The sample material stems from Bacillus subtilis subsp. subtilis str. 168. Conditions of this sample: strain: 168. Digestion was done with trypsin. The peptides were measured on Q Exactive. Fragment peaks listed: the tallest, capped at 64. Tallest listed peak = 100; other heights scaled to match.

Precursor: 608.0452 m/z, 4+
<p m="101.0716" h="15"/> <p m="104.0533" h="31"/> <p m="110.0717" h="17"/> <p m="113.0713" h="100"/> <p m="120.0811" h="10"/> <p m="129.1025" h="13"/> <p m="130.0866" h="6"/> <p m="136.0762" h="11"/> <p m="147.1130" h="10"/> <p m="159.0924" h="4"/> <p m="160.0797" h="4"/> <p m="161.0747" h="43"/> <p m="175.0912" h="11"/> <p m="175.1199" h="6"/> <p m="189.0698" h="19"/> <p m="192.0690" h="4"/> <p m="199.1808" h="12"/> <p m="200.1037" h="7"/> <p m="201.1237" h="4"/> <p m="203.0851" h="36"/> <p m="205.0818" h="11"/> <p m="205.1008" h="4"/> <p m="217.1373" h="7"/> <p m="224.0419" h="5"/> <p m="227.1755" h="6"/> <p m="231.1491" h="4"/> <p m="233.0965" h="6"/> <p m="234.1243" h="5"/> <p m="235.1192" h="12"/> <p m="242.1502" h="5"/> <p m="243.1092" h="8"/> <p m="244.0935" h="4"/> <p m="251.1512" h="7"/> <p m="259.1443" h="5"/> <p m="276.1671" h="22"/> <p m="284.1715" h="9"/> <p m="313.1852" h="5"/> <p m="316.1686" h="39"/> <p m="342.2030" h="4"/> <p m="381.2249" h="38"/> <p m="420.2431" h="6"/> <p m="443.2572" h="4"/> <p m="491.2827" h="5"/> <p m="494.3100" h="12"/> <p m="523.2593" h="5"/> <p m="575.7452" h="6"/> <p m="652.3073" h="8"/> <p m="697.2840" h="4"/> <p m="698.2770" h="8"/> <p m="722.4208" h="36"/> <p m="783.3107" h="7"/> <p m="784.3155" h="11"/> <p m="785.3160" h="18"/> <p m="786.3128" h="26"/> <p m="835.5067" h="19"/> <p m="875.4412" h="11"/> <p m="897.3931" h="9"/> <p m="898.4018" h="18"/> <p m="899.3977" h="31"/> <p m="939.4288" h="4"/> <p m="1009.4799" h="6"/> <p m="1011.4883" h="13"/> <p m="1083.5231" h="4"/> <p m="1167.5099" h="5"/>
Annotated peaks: 147.1130 -> y1+ +K, 284.1715 -> y2+ +H, 381.2249 -> y3+ +P, 494.3100 -> y4+ +L, 722.4208 -> y6+ +LD, 835.5067 -> y7+ +I, 189.0698 -> b2+ +GM, 129.1025 -> y1-H2O+, 130.0866 -> y1-NH3+, 161.0747 -> a2+, 342.2030 -> ILD internal, 101.0716 -> immonium Q, 104.0533 -> immonium M, 110.0717 -> immonium H, 136.0762 -> immonium Y
Likeliest peptide: GMMTTVHSYTNDQQILDLPHK (0.90)
Mods: none | Molecular formula: C104H165N29O34S2 | Precursor mass error: +0.1 ppm | Bonds covered: 7 of 20 | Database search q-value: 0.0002 | Source protein: Glyceraldehyde-3-phosphate dehydrogenase 1 (gapA, P09124) | Position in protein: 173-193 | Taxon: Bacillus subtilis